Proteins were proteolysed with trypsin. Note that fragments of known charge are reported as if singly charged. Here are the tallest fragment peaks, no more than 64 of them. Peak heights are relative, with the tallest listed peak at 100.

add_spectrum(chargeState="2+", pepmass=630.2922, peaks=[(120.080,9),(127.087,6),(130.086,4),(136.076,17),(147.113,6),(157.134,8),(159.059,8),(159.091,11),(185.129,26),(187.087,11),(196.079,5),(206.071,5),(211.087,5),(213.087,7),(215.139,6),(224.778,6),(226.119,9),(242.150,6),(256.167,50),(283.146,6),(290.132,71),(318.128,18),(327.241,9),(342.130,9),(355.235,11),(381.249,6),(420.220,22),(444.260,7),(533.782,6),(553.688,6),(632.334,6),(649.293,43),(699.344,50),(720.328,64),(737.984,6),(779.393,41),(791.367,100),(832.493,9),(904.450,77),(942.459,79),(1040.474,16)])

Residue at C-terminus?
The residue is lysine (K).

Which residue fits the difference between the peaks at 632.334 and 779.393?
The residue mass of phenylalanine (F) is 147.068, which matches the gap of 147.059.

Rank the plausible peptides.
MWYFEDQLK (confidence 95%)

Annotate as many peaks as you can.
120.080 immonium F
130.086 y1-NH3
136.076 immonium Y
147.113 y1
159.091 immonium W
290.132 a2
318.128 b2
632.334 y5
779.393 y6
942.459 y7

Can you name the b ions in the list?
b2.

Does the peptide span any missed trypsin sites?
None were missed.

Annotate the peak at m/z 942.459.
The ion y7 gives the peak at m/z 942.459; it corresponds to the last 7 residues (YFEDQLK), charge 1+.

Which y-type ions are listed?
y1, y5, y6 and y7.